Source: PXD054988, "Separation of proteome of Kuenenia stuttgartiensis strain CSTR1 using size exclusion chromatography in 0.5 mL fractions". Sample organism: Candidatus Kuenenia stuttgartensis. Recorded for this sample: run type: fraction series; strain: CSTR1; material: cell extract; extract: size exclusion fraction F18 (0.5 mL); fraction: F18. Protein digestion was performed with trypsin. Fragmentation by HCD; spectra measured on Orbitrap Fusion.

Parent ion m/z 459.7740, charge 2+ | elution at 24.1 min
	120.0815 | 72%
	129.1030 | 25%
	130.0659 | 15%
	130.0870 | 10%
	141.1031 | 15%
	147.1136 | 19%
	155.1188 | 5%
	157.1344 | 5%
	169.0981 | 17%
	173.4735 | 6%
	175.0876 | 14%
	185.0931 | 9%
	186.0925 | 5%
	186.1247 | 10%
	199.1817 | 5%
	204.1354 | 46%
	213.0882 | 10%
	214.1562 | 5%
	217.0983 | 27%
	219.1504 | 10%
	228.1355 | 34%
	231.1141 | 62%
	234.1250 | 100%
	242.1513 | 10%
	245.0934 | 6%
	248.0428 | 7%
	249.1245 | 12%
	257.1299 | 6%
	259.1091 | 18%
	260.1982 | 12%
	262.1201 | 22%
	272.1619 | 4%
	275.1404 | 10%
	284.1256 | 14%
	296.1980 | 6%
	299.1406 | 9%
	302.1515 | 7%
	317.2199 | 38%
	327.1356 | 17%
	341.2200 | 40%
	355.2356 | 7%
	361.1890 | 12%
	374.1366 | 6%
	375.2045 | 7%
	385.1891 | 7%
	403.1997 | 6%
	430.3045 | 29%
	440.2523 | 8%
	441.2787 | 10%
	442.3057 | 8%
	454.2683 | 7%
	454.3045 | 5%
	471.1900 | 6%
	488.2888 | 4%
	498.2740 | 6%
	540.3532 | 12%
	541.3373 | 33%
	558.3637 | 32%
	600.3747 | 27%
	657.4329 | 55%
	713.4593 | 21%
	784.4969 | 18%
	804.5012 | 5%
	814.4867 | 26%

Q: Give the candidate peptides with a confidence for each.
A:
1. NFVQLIGK (99%)

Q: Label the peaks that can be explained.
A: 147.1136 [y1] | 204.1354 [y2] | 317.2199 [y3] | 430.3045 [y4] | 558.3637 [y5] | 657.4329 [y6] | 804.5012 [y7] | 262.1201 [b2] | 361.1890 [b3] | 129.1030 [y1-H2O] | 130.0870 [y1-NH3] | 186.1247 [y2-H2O] | 541.3373 [y5-NH3] | 245.0934 [b2-NH3] | 234.1250 [a2] | 214.1562 [internal QL-CO] | 228.1355 [internal VQ] | 242.1513 [internal QL] | 341.2200 [internal VQL] | 355.2356 [internal QLI] | 375.2045 [internal FVQ] | 454.3045 [internal VQLI] | 488.2888 [internal FVQL] | 120.0815 [imm F]

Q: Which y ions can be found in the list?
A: y1, y2, y3, y4, y5, y6 and y7.

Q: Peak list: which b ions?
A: b2 and b3.